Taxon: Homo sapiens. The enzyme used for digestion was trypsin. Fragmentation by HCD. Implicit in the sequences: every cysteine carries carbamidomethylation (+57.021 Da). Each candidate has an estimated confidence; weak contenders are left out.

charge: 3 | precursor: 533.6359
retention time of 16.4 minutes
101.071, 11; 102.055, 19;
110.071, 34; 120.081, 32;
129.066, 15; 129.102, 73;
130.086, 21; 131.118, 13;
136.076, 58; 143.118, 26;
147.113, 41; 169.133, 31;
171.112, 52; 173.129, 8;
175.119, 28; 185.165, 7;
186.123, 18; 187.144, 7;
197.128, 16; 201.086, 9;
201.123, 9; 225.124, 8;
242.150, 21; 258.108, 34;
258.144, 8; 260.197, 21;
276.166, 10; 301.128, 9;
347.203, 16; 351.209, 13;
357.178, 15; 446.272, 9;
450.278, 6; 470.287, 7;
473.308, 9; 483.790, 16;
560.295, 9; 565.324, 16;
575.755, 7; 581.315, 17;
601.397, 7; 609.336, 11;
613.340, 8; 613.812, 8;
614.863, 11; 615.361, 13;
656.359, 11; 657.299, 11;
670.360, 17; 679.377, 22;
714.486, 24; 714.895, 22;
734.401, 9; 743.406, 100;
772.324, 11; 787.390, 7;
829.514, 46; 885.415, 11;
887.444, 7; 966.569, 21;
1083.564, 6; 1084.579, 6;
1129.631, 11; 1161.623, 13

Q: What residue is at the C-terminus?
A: Residue: lysine (K).

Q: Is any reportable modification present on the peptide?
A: Yes, report deamidation on N8.

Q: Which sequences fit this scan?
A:
- IGAEVYHN[Deamidated]LKNVIK	0.99

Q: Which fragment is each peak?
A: y13²⁺ = 743.41, y1-H2O = 129.10, immonium Y = 136.08, b2 = 171.11, y7 = 829.51, y1 = 147.11, GAE internal = 258.11, immonium H = 110.07, a2 = 143.12, y6 = 714.49, y11²⁺ = 679.38, y12²⁺ = 714.90, y8 = 966.57, b3 = 242.15, y1-NH3 = 130.09, y2 = 260.20, immonium E = 102.06, b12²⁺ = 670.36, y8²⁺ = 483.79, y9²⁺ = 565.32, GA internal = 129.07, GAEV internal = 357.18, GA-CO internal = 101.07, y9 = 1129.63, b8 = 885.42, y13-H2O²⁺ = 734.40, y4 = 473.31, AE internal = 201.09, YH internal = 301.13, y5 = 601.40